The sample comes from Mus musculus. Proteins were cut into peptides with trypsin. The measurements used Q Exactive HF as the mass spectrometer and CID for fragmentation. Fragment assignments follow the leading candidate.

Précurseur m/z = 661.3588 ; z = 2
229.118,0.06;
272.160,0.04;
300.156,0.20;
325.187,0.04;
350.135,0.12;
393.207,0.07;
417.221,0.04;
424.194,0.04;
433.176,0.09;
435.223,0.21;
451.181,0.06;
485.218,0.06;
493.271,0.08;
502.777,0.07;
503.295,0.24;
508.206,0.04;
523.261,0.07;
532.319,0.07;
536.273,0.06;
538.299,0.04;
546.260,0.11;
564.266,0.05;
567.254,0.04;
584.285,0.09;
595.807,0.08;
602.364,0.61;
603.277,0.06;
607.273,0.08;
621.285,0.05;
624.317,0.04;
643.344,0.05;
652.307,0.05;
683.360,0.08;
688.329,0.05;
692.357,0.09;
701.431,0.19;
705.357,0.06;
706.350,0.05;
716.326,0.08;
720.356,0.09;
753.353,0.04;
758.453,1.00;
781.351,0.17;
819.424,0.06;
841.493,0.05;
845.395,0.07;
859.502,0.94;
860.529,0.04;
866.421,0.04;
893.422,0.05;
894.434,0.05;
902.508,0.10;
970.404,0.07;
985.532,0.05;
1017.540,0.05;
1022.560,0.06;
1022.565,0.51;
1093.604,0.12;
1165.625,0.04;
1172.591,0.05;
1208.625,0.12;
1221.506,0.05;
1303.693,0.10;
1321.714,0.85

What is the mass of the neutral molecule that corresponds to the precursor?
1320.703 Da, obtained as 2 × (m/z − 1.00728).

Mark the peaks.
y4 (503.295); y5 (602.364); y6 (701.431); y7 (758.453); y8 (859.502); y9 (1022.560); y10 (1093.604); y11 (1208.625); b2 (229.118); b3 (300.156); b5 (564.266); b6 (621.285); b7 (720.356); b8 (819.424); y8-H2O (841.493); y9-H2O^2+ (502.777); y10-H2O^2+ (538.299); y11-H2O^2+ (595.807); b5-H2O (546.260); b6-H2O (603.277); a3 (272.160); a5 (536.273); a7 (692.357); parent (1321.714); internal-N(+0.98)AY (350.135); internal-N(+0.98)AYT (451.181)

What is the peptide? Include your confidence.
{"LN(+0.98)AYTGVVSLQR": "99%"}

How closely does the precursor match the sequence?
The m/z calculates to 661.3592, so the error is -0.5 ppm.

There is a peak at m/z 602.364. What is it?
The peak at m/z 602.364 is assigned to y5, which represents the last 5 residues (VSLQR), charge 1+.

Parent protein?
Fibulin-2 (Fbln2, P37889), residues 1172 to 1183.

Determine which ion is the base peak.
The signal at m/z 758.453 corresponds to y7, namely the last 7 residues (GVVSLQR), charge 1+.